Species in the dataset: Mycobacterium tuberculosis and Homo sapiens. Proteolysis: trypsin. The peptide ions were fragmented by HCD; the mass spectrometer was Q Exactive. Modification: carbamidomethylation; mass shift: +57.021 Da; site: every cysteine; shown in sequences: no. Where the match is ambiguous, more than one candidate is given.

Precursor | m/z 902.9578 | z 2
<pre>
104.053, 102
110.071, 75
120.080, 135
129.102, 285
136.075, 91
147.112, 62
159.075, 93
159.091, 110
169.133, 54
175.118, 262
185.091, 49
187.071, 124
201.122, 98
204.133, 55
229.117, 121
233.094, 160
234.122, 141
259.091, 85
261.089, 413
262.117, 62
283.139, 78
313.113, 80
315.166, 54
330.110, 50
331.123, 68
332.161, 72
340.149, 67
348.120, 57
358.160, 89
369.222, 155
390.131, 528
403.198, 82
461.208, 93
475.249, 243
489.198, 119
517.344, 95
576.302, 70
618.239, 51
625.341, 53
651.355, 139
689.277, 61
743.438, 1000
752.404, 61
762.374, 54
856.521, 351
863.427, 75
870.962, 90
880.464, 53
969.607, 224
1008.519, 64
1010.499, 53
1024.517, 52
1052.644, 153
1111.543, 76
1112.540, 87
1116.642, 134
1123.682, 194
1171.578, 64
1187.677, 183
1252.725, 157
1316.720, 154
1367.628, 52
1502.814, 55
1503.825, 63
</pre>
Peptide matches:
* MEEVEAM(+15.99)LLPETLKR (0.99)
Modified residues: oxidation on M7; Monoisotopic mass: 1803.9111 Da; Protein: Alpha-1-antichymotrypsin (SERPINA3, P01011); Residues: 284-298; Organism: Homo sapiens; Stretches of unproven order: M1-E2, P10-E11, T12-K14
Identified fragments: 104.053 [immonium M], 175.118 [y1], 201.122 [int(EV-CO)], 229.117 [int(EV)], 233.094 [a2], 259.091 [int(EE)], 261.089 [b2], 330.110 [int(EAM(+15.99)-H2O)], 332.161 [int(AM(+15.99)L)], 340.149 [int(EEV-H2O)], 348.120 [int(EAM(+15.99))], 358.160 [int(EEV)], 390.131 [b3], 461.208 [a4], 489.198 [b4], 517.344 [y4], 618.239 [b5], 689.277 [b6], 743.438 [y6], 856.521 [y7], 870.962 [parent-CH4SO++], 969.607 [y8], 1052.644 [y9-CH4SO], 1116.642 [y9], 1123.682 [y10-CH4SO], 1187.677 [y10], 1252.725 [y11-CH4SO], 1316.720 [y11]